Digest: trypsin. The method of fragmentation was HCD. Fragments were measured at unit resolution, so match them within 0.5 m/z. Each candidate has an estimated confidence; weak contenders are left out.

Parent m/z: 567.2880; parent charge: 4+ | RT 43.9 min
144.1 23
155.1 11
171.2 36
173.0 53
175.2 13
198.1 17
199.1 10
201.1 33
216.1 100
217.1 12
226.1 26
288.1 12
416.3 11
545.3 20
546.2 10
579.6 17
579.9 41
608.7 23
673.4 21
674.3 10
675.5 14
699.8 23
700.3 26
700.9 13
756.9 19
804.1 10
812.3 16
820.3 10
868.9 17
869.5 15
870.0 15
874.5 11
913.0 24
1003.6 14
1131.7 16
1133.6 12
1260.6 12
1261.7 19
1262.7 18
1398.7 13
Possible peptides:
* [Carbamidomethyl]-SVAESPQLHEEESLKEQLR - 0.70
Labelled peaks:
144.1 23 unknown
155.1 11 unknown
171.2 36 unknown
173.0 53 unknown
175.2 13 y1
198.1 17 unknown
199.1 10 unknown
201.1 33 unknown
216.1 100 a2
217.1 12 unknown
226.1 26 b2-H2O
288.1 12 y2
416.3 11 y3
545.3 20 y4
546.2 10 unknown
579.6 17 y14+++
579.9 41 unknown
608.7 23 y15+++
673.4 21 y5
674.3 10 y5 M+1
675.5 14 unknown
699.8 23 y11++
700.3 26 unknown
700.9 13 unknown
756.9 19 unknown
804.1 10 unknown
812.3 16 unknown
820.3 10 y13++
868.9 17 y14++
869.5 15 b8
870.0 15 unknown
874.5 11 unknown
913.0 24 unknown
1003.6 14 unknown
1131.7 16 y9
1133.6 12 unknown
1260.6 12 y10
1261.7 19 unknown
1262.7 18 unknown
1398.7 13 unknown